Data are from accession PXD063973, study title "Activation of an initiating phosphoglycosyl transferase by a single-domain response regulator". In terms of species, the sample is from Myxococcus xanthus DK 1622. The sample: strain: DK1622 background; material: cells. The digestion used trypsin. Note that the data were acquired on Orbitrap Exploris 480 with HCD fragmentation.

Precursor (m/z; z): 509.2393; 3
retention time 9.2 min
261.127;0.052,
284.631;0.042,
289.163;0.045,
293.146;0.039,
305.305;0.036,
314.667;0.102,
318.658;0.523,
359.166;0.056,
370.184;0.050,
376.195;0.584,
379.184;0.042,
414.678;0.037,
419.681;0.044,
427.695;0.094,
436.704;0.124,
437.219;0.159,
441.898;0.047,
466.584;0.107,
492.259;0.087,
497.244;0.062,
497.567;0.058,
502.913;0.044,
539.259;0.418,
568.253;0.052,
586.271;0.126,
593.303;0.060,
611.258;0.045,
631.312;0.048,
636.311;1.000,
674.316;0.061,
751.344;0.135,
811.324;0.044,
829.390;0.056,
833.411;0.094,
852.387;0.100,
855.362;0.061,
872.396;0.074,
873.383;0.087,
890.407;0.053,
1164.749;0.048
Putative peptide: QMKNTATDPYSGGR
Posterior probability: 0.90
Mods: none
Elemental formula: C62H100N20O23S
Theoretical neutral mass: 1524.6991 Da
Cleavages seen: 6 of 13
Protein: 2-oxoisovalerate dehydrogenase subunit alpha (MXAN_4564, Q1D3P1)
Organism: Myxococcus xanthus
Stretches of unproven order: Q1-A6, G12-R14
Peak identities: y6 = 636.311, y4 = 376.195, y6++ = 318.658, y5 = 539.259, y7 = 751.344, b5-NH3 = 586.271, b8-H2O++ = 436.704, y8 = 852.387, b8-NH3 = 873.383, b8-H2O = 872.396, y4-NH3 = 359.166, b8 = 890.407, y5-H2O++ = 261.127, y3 = 289.163, b7-H2O++ = 379.184, b5-H2O++ = 293.146